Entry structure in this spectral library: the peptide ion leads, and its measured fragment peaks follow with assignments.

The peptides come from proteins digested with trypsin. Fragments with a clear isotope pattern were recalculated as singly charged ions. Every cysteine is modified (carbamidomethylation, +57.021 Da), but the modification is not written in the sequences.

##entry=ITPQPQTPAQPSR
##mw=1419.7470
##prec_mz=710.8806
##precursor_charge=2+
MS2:
101.071 <2> <imm Q> / 110.072 <4> / 115.087 <6> / 129.102 <4> / 130.086 <2> / 136.075 <3> / 142.123 <1> / 147.113 <3> / 173.128 <1> / 175.119 <5> <y1> /
178.053 <3> / 187.144 <4> <a2> / 198.124 <7> <PQ-CO internal> / 201.124 <1> / 210.026 <2> / 215.139 <3> <b2> / 220.296 <1> / 220.321 <1> / 226.119 <36> <PQ internal> / 258.143 <1> /
260.197 <2> / 262.057 <1> / 294.027 <1> / 327.165 <5> <TPQ internal> / 342.175 <1> <y3-NH3> / 359.205 <4> <y3> / 482.252 <3> <y9-H2O(2+)> / 482.748 <2> <y9-NH3(2+)> / 573.777 <1> / 595.304 <4> <y11-NH3(2+)> /
638.242 <1> / 655.353 <14> <y6> / 692.312 <2> / 693.343 <1> / 694.345 <1> / 756.395 <8> <y7> / 884.443 <1> <y8> / 964.478 <1> <y9-NH3> / 981.511 <100> <y9> / 982.280 <1> /
989.473 <1> / 1033.512 <1> / 1091.562 <4> <y10-H2O> / 1092.526 <1> <y10-NH3> / 1107.540 <1> / 1109.550 <2> / 1109.559 <1> <y10> / 1161.544 <1> / 1171.585 <2> / 1206.623 <20> <y11> /
1307.660 <4> <y12>
END
Conf.: 99%

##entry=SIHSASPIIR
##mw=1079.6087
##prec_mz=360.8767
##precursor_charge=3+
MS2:
102.055 <8> / 110.072 <29> <imm H> / 112.087 <10> <imm R-NH3> / 115.087 <7> / 116.071 <8> / 120.081 <71> / 129.102 <58> / 130.065 <20> / 130.086 <29> / 136.076 <34> /
147.113 <50> / 157.133 <10> / 158.092 <12> <y1-NH3> / 159.092 <14> / 170.060 <19> / 173.128 <13> <a2> / 175.119 <79> <y1> / 183.149 <14> / 185.165 <14> / 187.144 <11> /
199.180 <57> / 201.123 <20> <b2> / 207.113 <10> / 211.144 <7> / 218.655 <53> / 227.176 <9> / 231.096 <10> / 232.653 <10> / 240.134 <8> / 249.673 <21> <y4(2+)> /
253.164 <25> / 258.145 <28> / 260.196 <11> / 270.192 <22> <y2-H2O> / 271.175 <12> <y2-NH3> / 276.155 <24> / 282.156 <13> / 288.203 <50> <y2> / 304.177 <9> / 333.188 <13> /
338.183 <11> <b3> / 342.018 <12> / 343.015 <12> / 355.543 <8> / 367.246 <66> / 387.187 <12> / 401.286 <40> <y3> / 473.283 <14> / 476.271 <13> / 478.240 <11> <b5-H2O> /
494.238 <17> / 496.252 <100> <b5> / 498.341 <42> <y4> / 506.248 <51> / 549.388 <8> / 565.272 <17> <b6-H2O> / 572.345 <13> / 575.314 <12> / 577.379 <10> / 583.282 <17> <b6> /
607.315 <14> / 609.336 <29> / 622.296 <10> / 702.393 <18>
END
Conf.: 99%

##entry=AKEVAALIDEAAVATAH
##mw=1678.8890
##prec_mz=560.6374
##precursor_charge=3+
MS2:
101.017 <13> / 101.072 <7> / 102.055 <12> <imm E> / 110.072 <18> <imm H> / 120.081 <49> / 129.102 <26> / 130.087 <11> / 131.118 <12> / 136.076 <16> / 143.118 <7> /
147.113 <21> / 156.077 <58> <y1> / 159.092 <9> / 171.113 <7> / 173.129 <8> / 177.103 <100> / 187.144 <6> / 200.085 <19> / 200.140 <9> <b2> / 205.097 <59> /
218.151 <22> / 225.123 <6> / 227.115 <20> <y2> / 229.119 <13> / 233.164 <6> / 242.150 <26> <VAA internal> / 245.077 <15> / 273.160 <6> / 316.113 <9> <DEA internal> / 318.181 <14> /
328.161 <21> <y3> / 331.234 <19> / 342.203 <10> <b7(2+)> / 344.145 <14> / 357.175 <8> / 387.151 <8> <DEAA internal> / 399.199 <40> <y4> / 428.254 <8> <b4> / 447.234 <8> / 457.230 <8> /
460.277 <16> / 472.201 <9> / 484.275 <7> / 498.269 <26> <y5> / 499.282 <13> <b5> / 569.307 <25> <y6> / 570.323 <27> <b6> / 585.286 <11> / 640.350 <21> <y7> / 674.373 <90> /
683.411 <50> <b7> / 769.385 <10> <y8> / 784.421 <19> / 785.406 <56> / 796.496 <11> <b8> / 802.432 <87> / 880.475 <6> / 884.410 <17> <y9> / 892.457 <7> / 898.488 <11> /
911.520 <9> <b9> / 915.516 <67> / 1040.569 <6> <b10> / 1084.573 <6>
END
Conf.: 99%